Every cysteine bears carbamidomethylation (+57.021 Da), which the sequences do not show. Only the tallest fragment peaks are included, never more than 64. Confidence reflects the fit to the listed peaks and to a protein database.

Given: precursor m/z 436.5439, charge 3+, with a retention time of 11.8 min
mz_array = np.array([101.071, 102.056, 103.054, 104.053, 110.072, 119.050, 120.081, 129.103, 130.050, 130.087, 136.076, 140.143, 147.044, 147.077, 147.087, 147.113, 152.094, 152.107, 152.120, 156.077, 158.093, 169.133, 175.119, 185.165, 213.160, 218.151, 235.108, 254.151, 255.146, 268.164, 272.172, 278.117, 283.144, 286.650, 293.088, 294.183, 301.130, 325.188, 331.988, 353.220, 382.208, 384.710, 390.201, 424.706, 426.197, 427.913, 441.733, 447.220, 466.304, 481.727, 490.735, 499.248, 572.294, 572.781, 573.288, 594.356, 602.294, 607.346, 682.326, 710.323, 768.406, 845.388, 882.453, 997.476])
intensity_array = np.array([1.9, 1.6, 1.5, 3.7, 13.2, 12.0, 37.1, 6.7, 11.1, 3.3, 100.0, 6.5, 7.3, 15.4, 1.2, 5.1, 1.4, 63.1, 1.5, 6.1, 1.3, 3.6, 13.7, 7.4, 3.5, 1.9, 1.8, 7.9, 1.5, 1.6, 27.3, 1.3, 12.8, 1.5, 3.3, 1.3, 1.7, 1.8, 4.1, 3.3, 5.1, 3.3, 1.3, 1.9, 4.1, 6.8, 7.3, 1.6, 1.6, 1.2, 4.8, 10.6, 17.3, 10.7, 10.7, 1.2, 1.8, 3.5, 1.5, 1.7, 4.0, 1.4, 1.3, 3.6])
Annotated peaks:
- 175.12: y(1) +R
- 272.17: y(2) +P
- 572.29: y(4) +HY
- 286.65: y(4) 2+
- 768.41: y(5) +K(cr)
- 384.71: y(5) 2+
- 882.45: y(6) +N
- 441.73: y(6) 2+
- 997.48: y(7) +D
- 499.25: y(7) 2+
- 572.78: y(8) 2+ +F
- 158.09: y(1)-NH3
- 255.15: y(2)-NH3
- 490.74: y(7)-NH3 2+
- 283.14: a(2)
- 301.13: internal HY
- 426.20: internal DNK(cr)
- 110.07: H immonium
- 120.08: F immonium
- 136.08: Y immonium
Candidate: YFDNK(cr)HYPR (confidence 0.99)
Modified residues: crotonylation on K5 | Elemental formula: C62H82N16O16 | Mass error: +0.3 ppm | Explained intensity: 54% | Backbone bonds with an ion: 7 of 8 | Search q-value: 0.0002 | From protein: Macrodomain Ori protein (maoP, P0ADN4) | Measured neutral mass: 1306.610 Da | Stretches of unproven order: H6-Y7

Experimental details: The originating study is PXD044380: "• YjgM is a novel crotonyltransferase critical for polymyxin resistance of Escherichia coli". Organism: Escherichia coli. Sample details: material: whole-cell protein; genotype: wild type; extract: crotonyl-lysine peptide enrichment. Digested with trypsin. Instrument used: Q Exactive. Fragmentation used: HCD.